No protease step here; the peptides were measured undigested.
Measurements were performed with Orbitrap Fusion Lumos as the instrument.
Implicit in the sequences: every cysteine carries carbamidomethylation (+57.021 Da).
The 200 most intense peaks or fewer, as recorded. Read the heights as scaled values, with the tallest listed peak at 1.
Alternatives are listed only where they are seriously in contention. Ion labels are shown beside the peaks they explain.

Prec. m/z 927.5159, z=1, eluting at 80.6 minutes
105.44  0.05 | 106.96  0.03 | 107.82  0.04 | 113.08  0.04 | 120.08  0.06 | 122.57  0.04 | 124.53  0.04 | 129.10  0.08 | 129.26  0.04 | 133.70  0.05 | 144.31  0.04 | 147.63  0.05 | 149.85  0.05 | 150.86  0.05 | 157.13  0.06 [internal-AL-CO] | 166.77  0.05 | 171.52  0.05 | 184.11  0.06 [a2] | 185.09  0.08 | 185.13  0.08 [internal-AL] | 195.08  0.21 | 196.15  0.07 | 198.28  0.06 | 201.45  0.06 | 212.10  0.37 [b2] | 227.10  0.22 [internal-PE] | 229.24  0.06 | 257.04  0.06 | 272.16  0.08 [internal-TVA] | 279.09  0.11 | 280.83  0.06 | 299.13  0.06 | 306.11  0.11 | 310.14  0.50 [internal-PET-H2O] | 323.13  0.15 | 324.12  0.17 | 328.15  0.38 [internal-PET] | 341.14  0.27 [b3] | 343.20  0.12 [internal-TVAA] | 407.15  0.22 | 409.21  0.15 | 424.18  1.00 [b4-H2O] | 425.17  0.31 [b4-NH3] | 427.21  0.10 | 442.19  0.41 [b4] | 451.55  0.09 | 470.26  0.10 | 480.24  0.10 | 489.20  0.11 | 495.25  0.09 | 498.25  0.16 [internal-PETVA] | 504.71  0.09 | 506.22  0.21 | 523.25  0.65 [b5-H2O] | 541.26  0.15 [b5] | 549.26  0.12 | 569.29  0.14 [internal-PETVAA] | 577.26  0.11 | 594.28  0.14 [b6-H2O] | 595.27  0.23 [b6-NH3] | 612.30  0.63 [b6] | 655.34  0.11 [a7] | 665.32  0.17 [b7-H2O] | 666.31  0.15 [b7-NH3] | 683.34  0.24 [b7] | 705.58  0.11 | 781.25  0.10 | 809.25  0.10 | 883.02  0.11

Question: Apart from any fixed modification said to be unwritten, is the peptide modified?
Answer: No, there is none to report.

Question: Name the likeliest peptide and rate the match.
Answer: NPETVAALL (prob. 99%)

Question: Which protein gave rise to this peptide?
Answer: M-phase inducer phosphatase 3 (CDC25C, P30307), residues 306 to 314.